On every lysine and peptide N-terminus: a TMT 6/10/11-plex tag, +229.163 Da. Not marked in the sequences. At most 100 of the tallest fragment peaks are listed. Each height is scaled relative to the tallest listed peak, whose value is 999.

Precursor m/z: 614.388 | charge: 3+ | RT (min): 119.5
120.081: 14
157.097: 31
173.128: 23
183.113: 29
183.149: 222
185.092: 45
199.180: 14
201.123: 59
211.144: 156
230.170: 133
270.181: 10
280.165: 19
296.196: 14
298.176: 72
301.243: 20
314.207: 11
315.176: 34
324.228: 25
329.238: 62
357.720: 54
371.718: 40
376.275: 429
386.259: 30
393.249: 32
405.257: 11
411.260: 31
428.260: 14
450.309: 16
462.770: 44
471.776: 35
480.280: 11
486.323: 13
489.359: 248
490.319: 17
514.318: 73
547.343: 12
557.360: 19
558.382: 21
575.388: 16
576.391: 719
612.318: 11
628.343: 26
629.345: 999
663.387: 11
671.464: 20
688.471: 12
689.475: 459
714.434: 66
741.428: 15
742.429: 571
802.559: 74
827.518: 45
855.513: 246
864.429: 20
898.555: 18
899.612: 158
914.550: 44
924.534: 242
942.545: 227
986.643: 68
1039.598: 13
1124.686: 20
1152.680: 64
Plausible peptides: {"VGQDIISPIISIK": "very strong"}
PTMs: only the fixed ones
Chemical formula: C79[13C]8H151N17[15N]2O23
Monoisotopic mass: 1840.1439 Da
Explained intensity: 92%
Bonds covered: 12 of 12
From protein: Protein sly1 homolog (Slh, Q24179)
Residues: 40-52
Taxon: Drosophila melanogaster
Precursor neutral mass: 1840.142 Da
Order not shown by the fragments: none
Peak labels:
m/z 629.35: b4
m/z 576.39: y3
m/z 742.43: b5
m/z 689.48: y4
m/z 376.28: y1
m/z 489.36: y2
m/z 855.51: b6
m/z 924.53: b7-H2O
m/z 942.55: b7
m/z 183.15: PI-CO internal
m/z 899.61: y6
m/z 211.14: PI internal
m/z 230.17: cleaved tag
m/z 802.56: y5
m/z 514.32: b3
m/z 298.18: ISP internal
m/z 986.64: y7
m/z 714.43: a5
m/z 1152.68: b9
m/z 329.24: b1
m/z 201.12: IS internal
m/z 185.09: SP internal
m/z 827.52: a6
m/z 914.55: a7
m/z 411.26: IISP internal
m/z 157.10: SP-CO internal
m/z 386.26: b2
m/z 183.11: IS-H2O internal
m/z 324.23: PII internal
m/z 173.13: IS-CO internal
m/z 558.38: y3-H2O
m/z 1124.69: a9
m/z 671.46: y4-H2O
m/z 301.24: a1
m/z 280.17: ISP-H2O internal
m/z 450.31: y6++
m/z 296.20: IIS-H2O internal
m/z 486.32: a3
m/z 1039.60: b8
m/z 314.21: IIS internal
m/z 612.32: b4-NH3

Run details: organism=Drosophila melanogaster. Experimental condition: run type: fraction series; strain: w1118; material: thorax (skeletal muscle), male; mixed conditions: age 1 week and 8 weeks; fraction: 7. Proteins were cut into peptides with trypsin. How were the spectra acquired? On Orbitrap Fusion, using HCD.